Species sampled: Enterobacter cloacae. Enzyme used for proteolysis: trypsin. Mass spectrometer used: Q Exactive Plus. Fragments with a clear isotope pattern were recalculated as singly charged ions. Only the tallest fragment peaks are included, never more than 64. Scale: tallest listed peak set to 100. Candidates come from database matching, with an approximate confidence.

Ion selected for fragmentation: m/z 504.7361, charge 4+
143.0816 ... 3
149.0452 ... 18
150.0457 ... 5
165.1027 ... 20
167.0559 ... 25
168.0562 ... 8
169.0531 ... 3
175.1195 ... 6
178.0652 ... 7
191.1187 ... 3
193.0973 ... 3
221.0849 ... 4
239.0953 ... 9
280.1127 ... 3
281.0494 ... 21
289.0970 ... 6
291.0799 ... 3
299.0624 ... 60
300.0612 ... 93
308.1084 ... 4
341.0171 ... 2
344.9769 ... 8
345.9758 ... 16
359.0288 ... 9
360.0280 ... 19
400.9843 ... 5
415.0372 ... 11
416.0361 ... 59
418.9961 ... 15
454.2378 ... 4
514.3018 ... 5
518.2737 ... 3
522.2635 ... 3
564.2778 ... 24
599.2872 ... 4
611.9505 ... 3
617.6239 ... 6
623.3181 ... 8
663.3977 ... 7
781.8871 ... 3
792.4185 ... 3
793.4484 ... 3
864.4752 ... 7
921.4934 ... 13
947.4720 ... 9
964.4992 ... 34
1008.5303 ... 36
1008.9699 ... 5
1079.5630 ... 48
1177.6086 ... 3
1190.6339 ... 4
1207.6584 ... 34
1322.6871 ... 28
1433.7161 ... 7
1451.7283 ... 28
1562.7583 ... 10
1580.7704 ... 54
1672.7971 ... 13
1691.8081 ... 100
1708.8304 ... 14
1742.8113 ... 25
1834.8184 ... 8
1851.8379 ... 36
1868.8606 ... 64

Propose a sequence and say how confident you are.
FC(+57.02)QEEDKATQRPYTSR (almost certain, 99%)

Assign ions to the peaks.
{"175.1195": "y1", "280.1127": "a2", "289.0970": "int C(+57.02)Q", "308.1084": "b2", "454.2378": "y7^2+", "518.2737": "int RPYT", "623.3181": "y5", "781.8871": "y13-H2O^2+", "1008.5303": "y8", "1079.5630": "y9", "1190.6339": "y10-NH3", "1207.6584": "y10", "1322.6871": "y11", "1433.7161": "y12-H2O", "1451.7283": "y12", "1562.7583": "y13-H2O", "1580.7704": "y13", "1691.8081": "y14-NH3", "1708.8304": "y14", "1851.8379": "y15-NH3", "1868.8606": "y15"}

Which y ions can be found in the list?
y1, y5, y7, y8, y9, y10, y11, y12, y13, y14 and y15.

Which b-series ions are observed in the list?
b2.

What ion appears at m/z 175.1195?
m/z 175.1195 is assigned as y1, that is, the last residue (R), charge 1+.

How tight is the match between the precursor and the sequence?
The error is -0.7 ppm, given a calculated m/z of 504.7364.